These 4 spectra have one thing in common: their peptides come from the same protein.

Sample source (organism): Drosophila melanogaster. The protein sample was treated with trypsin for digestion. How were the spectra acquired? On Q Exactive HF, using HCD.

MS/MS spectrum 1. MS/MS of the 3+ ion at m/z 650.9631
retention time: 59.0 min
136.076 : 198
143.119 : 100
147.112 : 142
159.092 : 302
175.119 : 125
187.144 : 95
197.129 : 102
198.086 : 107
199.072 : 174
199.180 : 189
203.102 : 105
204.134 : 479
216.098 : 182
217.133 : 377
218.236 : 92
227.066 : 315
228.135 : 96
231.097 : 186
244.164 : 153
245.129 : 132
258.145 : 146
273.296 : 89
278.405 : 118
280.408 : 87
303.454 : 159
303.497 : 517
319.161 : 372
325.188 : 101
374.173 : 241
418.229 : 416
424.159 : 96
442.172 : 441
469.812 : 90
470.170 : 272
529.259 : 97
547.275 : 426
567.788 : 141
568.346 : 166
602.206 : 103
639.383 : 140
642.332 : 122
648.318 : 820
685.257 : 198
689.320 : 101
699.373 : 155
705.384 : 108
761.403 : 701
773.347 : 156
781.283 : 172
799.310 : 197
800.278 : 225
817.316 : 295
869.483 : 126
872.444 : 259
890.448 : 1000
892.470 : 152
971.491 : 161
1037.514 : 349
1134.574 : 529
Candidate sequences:
- EDGWNTNPFELTEVDGK [high]
What each peak is:
147.112 → y1
159.092 → imm W
198.086 → int(NT-H2O)
203.102 → int(TE-CO)
204.134 → y2
216.098 → int(NT)
217.133 → int(PF-CO)
227.066 → b2-H2O
231.097 → int(TE)
245.129 → int(PF)
319.161 → y3
374.173 → int(PFE)
418.229 → y4
470.170 → b4-H2O
529.259 → y5-H2O
547.275 → y5
567.788 → y10++
648.318 → y6
685.257 → b6-H2O
761.403 → y7
799.310 → b7-H2O
800.278 → b7-NH3
817.316 → b7
872.444 → y8-H2O
890.448 → y8
1037.514 → y9
1134.574 → y10

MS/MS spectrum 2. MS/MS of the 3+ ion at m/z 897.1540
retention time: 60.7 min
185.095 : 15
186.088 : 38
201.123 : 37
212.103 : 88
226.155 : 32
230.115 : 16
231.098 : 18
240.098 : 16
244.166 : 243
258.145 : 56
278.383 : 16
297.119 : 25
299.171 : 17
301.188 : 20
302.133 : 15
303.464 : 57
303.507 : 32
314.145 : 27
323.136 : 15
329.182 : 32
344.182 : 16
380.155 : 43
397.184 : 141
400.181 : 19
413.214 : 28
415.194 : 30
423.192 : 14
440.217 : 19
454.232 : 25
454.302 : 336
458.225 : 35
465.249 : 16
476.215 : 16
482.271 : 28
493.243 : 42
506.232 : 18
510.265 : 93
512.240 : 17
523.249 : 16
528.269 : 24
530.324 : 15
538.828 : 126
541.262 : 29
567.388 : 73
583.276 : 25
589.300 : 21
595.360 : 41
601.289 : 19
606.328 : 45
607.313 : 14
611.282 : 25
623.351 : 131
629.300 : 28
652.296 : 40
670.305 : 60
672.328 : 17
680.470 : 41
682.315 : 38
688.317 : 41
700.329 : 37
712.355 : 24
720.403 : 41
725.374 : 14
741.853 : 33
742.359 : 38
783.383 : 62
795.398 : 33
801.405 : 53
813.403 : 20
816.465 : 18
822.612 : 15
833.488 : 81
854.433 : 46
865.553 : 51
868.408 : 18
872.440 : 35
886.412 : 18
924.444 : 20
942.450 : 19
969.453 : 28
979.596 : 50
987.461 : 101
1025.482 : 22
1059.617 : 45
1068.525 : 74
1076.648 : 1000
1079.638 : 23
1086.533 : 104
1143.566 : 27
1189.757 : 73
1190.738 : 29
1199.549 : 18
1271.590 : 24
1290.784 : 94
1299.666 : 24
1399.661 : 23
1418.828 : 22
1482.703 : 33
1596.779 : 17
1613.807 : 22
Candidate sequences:
- SLGAETELADVGQQTLPNGQIIPLPK [high]
What each peak is:
186.088 → int(GQ)
201.123 → b2
212.103 → int(PN)
226.155 → y2-H2O
230.115 → int(QT)
231.098 → int(ET)
244.166 → y2
258.145 → b3
299.171 → int(GQI)
301.188 → a4
302.133 → int(AET)
314.145 → int(GQQ)
329.182 → b4
344.182 → int(TEL)
397.184 → int(PNGQ)
400.181 → int(DVGQ)
413.214 → int(VGQQ)
415.194 → int(GQQT)
440.217 → b5-H2O
454.302 → y4
458.225 → b5
510.265 → int(PNGQI)
538.828 → y10++
541.262 → b6-H2O
567.388 → y5
623.351 → int(PNGQII)
670.305 → b7-H2O
680.470 → y6
688.317 → b7
783.383 → b8-H2O
801.405 → b8
854.433 → b9-H2O
865.553 → y8
872.440 → b9
969.453 → b10-H2O
979.596 → y9
987.461 → b10
1059.617 → y10-NH3
1068.525 → b11-H2O
1076.648 → y10
1086.533 → b11
1143.566 → b12
1290.784 → y12
1399.661 → b14
1418.828 → y13
1482.703 → b15-H2O
1596.779 → b16-NH3
1613.807 → b16

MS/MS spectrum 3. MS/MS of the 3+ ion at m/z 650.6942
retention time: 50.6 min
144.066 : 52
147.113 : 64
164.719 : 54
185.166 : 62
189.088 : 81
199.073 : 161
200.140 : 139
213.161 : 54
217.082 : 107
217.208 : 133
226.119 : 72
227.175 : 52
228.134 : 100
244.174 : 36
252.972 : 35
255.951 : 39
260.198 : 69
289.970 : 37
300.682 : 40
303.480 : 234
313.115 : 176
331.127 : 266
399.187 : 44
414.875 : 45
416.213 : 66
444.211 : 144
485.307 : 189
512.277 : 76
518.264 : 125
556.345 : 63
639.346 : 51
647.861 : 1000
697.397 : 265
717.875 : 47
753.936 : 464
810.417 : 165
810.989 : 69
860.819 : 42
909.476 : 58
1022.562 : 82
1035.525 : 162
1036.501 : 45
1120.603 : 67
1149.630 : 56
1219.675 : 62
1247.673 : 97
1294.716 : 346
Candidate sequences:
- DTNILVPGVDRDVAPQIK [high]
What each peak is:
147.113 → y1
185.166 → int(LV-CO)
189.088 → a2
199.073 → b2-H2O
200.140 → int(NI-CO)
213.161 → int(LV)
217.082 → b2
226.119 → int(PQ)
227.175 → int(IL)
228.134 → int(NI)
260.198 → y2
313.115 → b3-H2O
331.127 → b3
416.213 → a4
444.211 → b4
485.307 → y4
512.277 → y9-H2O++
556.345 → y5
647.861 → y12++
697.397 → y13++
753.936 → y14++
1294.716 → y12

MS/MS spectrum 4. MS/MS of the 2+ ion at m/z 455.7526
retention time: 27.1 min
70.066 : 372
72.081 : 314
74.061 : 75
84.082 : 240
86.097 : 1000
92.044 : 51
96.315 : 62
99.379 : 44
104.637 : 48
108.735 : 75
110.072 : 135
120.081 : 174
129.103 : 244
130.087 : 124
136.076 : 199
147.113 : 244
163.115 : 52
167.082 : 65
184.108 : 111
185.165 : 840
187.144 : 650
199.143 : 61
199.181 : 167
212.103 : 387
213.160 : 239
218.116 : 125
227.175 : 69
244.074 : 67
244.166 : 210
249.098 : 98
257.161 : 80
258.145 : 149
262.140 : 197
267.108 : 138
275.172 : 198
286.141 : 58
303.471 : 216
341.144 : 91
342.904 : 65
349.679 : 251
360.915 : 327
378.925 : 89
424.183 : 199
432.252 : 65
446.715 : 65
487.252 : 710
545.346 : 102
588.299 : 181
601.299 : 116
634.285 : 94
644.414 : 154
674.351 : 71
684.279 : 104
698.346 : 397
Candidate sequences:
- LVPNQDPK [high]
What each peak is:
70.066 → imm P
72.081 → imm V
84.082 → imm K-NH3
86.097 → imm L/I
129.103 → y1-H2O
130.087 → y1-NH3
147.113 → y1
184.108 → int(PN-CO)
185.165 → a2
212.103 → int(PN)
213.160 → b2
244.166 → y2
341.144 → int(QDP)
349.679 → y6++
487.252 → y4
601.299 → y5
698.346 → y6

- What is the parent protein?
  Carnosine dipeptidase 2, isoform A (Cndp2, Q8MT58).

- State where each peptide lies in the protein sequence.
  SLGAETELADVGQQTLPNGQIIPLPK (58-83), EDGWNTNPFELTEVDGK (112-128), DTNILVPGVDRDVAPQIK (258-275), LVPNQDPK (349-356).

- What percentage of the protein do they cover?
  Of 478 residues, they cover 69 (14%).